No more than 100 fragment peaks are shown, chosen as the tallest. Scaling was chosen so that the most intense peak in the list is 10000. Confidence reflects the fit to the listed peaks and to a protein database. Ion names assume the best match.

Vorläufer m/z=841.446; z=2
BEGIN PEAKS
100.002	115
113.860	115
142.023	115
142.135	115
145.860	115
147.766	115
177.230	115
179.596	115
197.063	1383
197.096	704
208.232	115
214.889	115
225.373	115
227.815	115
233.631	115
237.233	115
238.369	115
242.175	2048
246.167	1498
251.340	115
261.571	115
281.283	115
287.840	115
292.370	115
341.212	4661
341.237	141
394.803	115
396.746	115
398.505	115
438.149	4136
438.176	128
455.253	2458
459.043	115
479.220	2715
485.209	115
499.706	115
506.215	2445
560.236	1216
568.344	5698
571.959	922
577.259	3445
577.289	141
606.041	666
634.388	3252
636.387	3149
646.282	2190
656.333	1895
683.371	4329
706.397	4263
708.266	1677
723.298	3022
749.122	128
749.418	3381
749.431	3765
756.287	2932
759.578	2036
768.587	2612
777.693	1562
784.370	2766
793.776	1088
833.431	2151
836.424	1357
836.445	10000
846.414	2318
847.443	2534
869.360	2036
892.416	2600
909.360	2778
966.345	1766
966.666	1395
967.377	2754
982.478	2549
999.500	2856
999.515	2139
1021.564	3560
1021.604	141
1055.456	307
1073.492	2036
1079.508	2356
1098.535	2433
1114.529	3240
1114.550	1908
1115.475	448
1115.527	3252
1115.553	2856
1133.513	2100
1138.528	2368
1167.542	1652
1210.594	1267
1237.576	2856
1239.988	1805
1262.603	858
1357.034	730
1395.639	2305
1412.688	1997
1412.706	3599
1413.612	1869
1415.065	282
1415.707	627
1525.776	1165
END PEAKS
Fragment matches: 634.388 y5, 749.418 y6 +D, 836.445 y7 +S, 999.515 y8 +Y, 1114.550 y9 +D, 1412.706 y12 +ANL, 1525.776 y13 +I, 341.212 b3 +[+57.0215]-VIA, 455.253 b4 +N, 568.344 b5 +L, 683.371 b6 +D, 982.478 y8-NH3, 1210.594 y10-NH3
Proposed peptide: [+57.0215]-VIANLDYSDFQIVK
ID confidence: 0.90
Other contenders: -
PTMs: carbamidomethylation on the N-terminus; Theoretical neutral mass: 1680.8723 Da; Backbone bonds with an ion: 9 of 13; Protein match: Acylphosphatase-1 (Acyp1, P56376); Position in protein: 86-99; Order not shown by the fragments: F10-K14

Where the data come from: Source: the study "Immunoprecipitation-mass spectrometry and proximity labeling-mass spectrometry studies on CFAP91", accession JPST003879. The sample under study is from Mus musculus. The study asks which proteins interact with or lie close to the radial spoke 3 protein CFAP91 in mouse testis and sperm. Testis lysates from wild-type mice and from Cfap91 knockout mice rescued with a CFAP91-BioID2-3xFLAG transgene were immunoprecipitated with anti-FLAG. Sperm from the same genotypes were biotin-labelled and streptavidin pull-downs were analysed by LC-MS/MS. Recorded for this sample: method: nanoLC-MS/MS, timsTOF Pro. Proteins were proteolysed with trypsin.